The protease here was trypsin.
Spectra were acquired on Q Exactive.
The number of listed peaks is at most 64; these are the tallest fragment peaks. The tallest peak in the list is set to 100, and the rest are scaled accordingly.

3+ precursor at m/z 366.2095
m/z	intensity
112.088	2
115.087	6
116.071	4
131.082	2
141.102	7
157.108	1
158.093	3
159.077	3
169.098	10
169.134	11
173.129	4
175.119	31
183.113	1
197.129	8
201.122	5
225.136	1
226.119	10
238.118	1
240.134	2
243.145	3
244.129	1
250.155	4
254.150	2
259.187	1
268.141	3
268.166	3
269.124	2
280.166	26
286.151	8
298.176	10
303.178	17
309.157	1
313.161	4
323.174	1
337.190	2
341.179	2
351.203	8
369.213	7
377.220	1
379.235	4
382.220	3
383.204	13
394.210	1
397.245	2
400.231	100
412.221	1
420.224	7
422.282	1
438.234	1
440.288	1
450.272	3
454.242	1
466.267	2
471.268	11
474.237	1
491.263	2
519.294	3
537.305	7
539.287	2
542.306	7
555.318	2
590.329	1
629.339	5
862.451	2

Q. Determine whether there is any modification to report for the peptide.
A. No, there is none to report.

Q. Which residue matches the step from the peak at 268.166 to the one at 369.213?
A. The gap is 101.047, which matches threonine (T), residue mass 101.048.

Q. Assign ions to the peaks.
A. 112.088 imm R-NH3 | 131.082 internal SA-CO | 141.102 a2 | 157.108 y1-H2O | 158.093 y1-NH3 | 159.077 internal SA | 169.098 b2 | 169.134 internal PV-CO | 173.129 internal VT-CO | 175.119 y1 | 183.113 internal VT-H2O | 197.129 internal PV | 201.122 internal VT | 226.119 internal PQ | 240.134 internal AAP | 250.155 b3-H2O | 268.166 b3 | 280.166 internal PVT-H2O | 286.151 y2-NH3 | 298.176 internal PVT | 303.178 y2 | 351.203 b4-H2O | 369.213 b4 | 382.220 y3-H2O | 383.204 y3-NH3 | 397.245 internal PVTV | 400.231 y3 | 450.272 b5-H2O | 454.242 y4-NH3 | 471.268 y4 | 537.305 b6-H2O | 542.306 y5 | 555.318 b6 | 629.339 y6

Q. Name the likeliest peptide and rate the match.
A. APVTVSAAPQR
Probability correct: 0.99

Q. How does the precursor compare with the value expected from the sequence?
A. We calculate m/z 366.2085, so the error is +2.7 ppm.